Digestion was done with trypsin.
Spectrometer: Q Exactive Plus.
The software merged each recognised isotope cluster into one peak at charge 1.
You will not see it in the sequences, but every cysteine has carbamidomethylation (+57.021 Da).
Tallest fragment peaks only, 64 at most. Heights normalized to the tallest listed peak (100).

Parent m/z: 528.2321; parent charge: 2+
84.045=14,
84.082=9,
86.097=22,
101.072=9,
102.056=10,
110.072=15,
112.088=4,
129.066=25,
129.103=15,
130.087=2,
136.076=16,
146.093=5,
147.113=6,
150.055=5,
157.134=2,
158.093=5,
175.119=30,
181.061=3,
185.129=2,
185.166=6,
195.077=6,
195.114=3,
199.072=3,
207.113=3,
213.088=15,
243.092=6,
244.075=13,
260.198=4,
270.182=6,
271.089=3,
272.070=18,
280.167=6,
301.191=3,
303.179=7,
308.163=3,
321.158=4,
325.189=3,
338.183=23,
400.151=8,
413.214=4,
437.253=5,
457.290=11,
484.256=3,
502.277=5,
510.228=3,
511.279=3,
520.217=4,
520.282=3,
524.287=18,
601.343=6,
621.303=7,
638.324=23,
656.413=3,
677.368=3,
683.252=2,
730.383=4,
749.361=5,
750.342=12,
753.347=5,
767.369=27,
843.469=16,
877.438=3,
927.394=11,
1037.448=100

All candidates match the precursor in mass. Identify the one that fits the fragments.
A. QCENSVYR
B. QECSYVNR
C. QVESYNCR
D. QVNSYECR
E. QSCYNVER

The answer is QCENSVYR, option A.

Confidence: 99%
Annotation: 175.119 -> y1, 338.183 -> y2, 437.253 -> y3, 524.287 -> y4, 638.324 -> y5, 767.369 -> y6, 927.394 -> y7, 158.093 -> y1-NH3, 321.158 -> y2-NH3, 621.303 -> y5-NH3, 749.361 -> y6-H2O, 750.342 -> y6-NH3, 271.089 -> b2-H2O, 272.070 -> b2-NH3, 101.072 -> a1, 84.045 -> immonium E-H2O, 102.056 -> immonium E, 112.088 -> immonium R-NH3, 136.076 -> immonium Y